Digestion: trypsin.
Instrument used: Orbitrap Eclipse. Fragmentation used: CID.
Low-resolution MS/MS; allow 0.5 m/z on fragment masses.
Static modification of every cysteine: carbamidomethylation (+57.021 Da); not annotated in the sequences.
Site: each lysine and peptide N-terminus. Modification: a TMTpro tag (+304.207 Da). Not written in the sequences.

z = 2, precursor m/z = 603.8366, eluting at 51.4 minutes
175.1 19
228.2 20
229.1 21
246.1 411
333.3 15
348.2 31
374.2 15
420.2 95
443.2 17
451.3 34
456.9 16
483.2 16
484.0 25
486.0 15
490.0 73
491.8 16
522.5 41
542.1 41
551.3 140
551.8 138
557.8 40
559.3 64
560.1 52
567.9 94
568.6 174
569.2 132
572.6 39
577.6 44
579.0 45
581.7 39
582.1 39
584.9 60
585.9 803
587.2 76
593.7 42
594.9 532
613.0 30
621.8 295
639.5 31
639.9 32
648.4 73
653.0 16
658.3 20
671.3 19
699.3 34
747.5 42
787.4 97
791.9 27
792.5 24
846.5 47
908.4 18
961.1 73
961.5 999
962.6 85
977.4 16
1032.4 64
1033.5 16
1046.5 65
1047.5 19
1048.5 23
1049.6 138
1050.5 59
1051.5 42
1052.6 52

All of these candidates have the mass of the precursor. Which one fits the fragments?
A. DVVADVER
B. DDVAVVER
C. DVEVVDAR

Which one? C, DVEVVDAR.

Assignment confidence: high
Fragment ions: y2 +AR at 246.1, y5 +VVD at 559.3, y7 +VE at 787.4, b1 +D at 420.2, b3 +VE at 648.4, b4 +V at 747.5, b5 +V at 846.5, b6 +D at 961.5, y2-H2O at 228.2, y2-NH3 at 229.1, parent-H2O++ at 594.9, b6 iso1 at 962.6